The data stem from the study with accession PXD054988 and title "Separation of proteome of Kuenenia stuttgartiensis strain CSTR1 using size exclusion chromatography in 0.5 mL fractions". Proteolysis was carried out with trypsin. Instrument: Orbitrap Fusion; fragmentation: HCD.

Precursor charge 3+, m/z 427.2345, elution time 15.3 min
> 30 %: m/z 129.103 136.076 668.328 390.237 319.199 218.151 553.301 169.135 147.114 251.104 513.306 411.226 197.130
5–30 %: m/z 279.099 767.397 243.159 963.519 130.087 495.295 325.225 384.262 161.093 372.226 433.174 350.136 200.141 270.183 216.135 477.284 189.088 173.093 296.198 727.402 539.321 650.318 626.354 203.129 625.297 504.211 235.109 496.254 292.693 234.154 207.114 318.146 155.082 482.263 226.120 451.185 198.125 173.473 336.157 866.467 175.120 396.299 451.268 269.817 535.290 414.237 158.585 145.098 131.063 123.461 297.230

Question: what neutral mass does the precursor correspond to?
The calculation (m/z − 1.00728) × 3 returns 1278.682 Da.

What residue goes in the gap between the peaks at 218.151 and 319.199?
Measured gap 101.048 versus residue mass 101.048: a match to threonine (T).

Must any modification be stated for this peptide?
Nope.

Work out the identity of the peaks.
mz,ion
129.103,y_1-H2O+
130.087,y_1-NH3+
136.076,Y immonium
145.098,int. AT-CO
147.114,y_1+
155.082,int. AT-H2O
161.093,a_2+
169.135,int. PV-CO
173.093,int. AT
189.088,b_2+
197.130,int. PV
198.125,int. SK-H2O
200.141,y_2-H2O+
207.114,int. YA-CO
216.135,int. SK
218.151,y_2+
235.109,int. YA
251.104,int. DY-CO
279.099,int. DY
296.198,int. PVV
318.146,int. YAT-H2O
319.199,y_3+
325.225,int. KPV
336.157,int. YAT
350.136,int. DYA
372.226,y_4-H2O+
390.237,y_4+
411.226,int. PVVD
414.237,b_4+
451.185,int. DYAT
482.263,y_9++
495.295,b_5-H2O+
513.306,b_5+
535.290,y_5-H2O+
553.301,y_5+
650.318,y_6-H2O+
668.328,y_6+
727.402,b_7+
767.397,y_7+
866.467,y_8+
963.519,y_9+

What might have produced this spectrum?
TSKPVVDYATAK
Confidence: 0.99

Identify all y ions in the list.
y1, y2, y3, y4, y5, y6, y7, y8 and y9.

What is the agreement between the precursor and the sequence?
Computed m/z 427.2346, giving -0.2 ppm error.

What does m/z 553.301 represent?
For m/z 553.301, the assignment is y_5+: the last 5 residues (YATAK), charge 1+.

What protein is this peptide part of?
Glutamate-1-semialdehyde 2,1-aminomutase (hemL, Q1Q3G1, Kuenenia stuttgartiensis), residues 389 to 400.